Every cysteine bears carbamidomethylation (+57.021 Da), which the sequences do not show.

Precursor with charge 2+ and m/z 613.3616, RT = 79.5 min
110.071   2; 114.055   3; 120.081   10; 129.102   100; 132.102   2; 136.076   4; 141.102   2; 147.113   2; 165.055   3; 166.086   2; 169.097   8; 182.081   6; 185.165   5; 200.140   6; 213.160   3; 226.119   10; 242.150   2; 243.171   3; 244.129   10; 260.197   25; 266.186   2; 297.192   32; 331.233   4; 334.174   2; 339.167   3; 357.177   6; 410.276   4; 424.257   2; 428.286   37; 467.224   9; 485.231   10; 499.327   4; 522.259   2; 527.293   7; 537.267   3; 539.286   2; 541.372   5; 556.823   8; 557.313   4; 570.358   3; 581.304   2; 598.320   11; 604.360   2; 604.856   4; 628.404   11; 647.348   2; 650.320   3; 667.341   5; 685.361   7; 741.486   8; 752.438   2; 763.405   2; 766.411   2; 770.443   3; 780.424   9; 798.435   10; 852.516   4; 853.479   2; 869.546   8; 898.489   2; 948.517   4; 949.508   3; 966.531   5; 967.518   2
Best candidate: [+42.0106]-ADKQISLPAKL 0.99
Modifications: acetylation on the N-terminus
Error: +0.7 ppm
Share of listed intensity explained: 55%
Bonds covered: 10 of 10
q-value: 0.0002
Protein match: Mitochondrial glutamate carrier 1 (SLC25A22, Q9H936)
Species: Homo sapiens
Fragment assignments:
ion	m/z
y4	428.286
int PAK	297.192
y2	260.197
b5	598.320
y6	628.404
int DK	244.129
b4	485.231
b7	798.435
b4-H2O	467.224
b7-H2O	780.424
y8	869.546
int PA	169.097
y7	741.486
b3	357.177
int AK	200.140
y5	541.372
b9	966.531
b6-H2O	667.341
y4-H2O	410.276
y3	331.233
b9-H2O	948.517
y8-NH3	852.516
y9^2+	499.327
a7	770.443
y2-NH3	243.171
b9-NH3	949.508
b3-H2O	339.167
b1	114.055
precursor-H2O^2+	604.360
int PA-CO	141.102
y1	132.102
int QI	242.150
b6-H2O^2+	334.174

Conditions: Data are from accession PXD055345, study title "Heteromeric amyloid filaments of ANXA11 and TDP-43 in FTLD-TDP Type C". This sample is of Homo sapiens origin. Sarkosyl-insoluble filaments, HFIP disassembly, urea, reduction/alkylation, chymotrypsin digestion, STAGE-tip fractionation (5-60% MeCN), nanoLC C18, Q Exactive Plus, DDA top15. Peptides were produced with chymotrypsin as the protease. Data were collected with HCD fragmentation on Q Exactive Plus.